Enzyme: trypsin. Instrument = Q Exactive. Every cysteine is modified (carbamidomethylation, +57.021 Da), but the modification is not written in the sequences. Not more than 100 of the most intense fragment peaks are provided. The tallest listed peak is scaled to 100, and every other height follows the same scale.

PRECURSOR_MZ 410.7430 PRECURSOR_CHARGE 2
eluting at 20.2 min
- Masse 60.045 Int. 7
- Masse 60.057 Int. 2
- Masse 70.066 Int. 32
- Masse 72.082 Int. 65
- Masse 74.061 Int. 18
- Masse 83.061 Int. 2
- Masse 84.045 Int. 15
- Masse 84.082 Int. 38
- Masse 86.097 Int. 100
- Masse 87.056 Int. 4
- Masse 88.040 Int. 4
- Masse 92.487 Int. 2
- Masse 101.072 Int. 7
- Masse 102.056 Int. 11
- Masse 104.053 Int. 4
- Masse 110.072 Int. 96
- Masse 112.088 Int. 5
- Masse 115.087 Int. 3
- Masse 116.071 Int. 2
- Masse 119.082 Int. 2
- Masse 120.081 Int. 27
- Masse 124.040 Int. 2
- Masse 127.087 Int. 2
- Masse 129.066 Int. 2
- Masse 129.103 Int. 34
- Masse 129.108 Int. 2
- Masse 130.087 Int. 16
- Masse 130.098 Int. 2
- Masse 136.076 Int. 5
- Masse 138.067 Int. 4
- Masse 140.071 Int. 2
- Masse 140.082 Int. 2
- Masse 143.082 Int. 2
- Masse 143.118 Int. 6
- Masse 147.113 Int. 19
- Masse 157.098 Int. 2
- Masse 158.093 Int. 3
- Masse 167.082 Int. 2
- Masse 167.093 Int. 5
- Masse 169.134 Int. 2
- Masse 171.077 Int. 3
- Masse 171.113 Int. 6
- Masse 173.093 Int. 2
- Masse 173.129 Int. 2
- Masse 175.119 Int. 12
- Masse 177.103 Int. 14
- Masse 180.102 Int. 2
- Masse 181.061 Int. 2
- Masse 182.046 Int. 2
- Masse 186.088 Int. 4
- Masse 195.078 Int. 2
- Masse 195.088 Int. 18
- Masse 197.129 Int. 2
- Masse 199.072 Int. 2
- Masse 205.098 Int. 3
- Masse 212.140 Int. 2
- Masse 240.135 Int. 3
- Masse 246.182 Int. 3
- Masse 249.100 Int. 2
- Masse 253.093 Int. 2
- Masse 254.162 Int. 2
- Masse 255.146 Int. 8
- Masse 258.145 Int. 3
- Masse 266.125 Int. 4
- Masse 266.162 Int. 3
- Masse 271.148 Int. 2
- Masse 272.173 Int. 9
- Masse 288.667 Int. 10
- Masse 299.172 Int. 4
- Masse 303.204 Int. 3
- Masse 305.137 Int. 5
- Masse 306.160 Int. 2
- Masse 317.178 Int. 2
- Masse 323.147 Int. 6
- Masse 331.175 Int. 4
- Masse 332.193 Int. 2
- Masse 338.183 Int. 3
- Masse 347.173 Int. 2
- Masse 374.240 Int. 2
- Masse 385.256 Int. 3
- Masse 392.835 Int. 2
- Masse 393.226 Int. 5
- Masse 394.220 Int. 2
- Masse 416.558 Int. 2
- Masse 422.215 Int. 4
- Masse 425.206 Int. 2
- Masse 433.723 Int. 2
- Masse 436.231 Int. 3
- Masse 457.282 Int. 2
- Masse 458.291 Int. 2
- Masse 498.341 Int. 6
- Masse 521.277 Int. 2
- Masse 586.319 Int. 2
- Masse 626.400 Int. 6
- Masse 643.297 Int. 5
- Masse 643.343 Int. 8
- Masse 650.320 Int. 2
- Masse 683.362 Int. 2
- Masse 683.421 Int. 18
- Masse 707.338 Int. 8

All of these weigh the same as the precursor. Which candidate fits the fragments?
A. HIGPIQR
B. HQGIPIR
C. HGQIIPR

Candidate C. The b and y ion matches total 2 for A, 7 for B and 9 for C.

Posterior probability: 0.99
Peak labels: {"y1+": 175.119, "y2+": 272.173, "y3+": 385.256, "y4+": 498.341, "y5+": 626.400, "y6+": 683.421, "b2+": 195.088, "b3+": 323.147, "b4+": 436.231, "y1-NH3+": 158.093, "y2-H2O+": 254.162, "y2-NH3+": 255.146, "b3-H2O+": 305.137, "a2+": 167.093, "internal-GQ": 186.088, "internal-GQI": 299.172, "imm. P": 70.066, "imm. Q-NH3": 84.045, "imm. L/I": 86.097, "imm. Q": 101.072, "imm. H": 110.072, "imm. R-NH3": 112.088}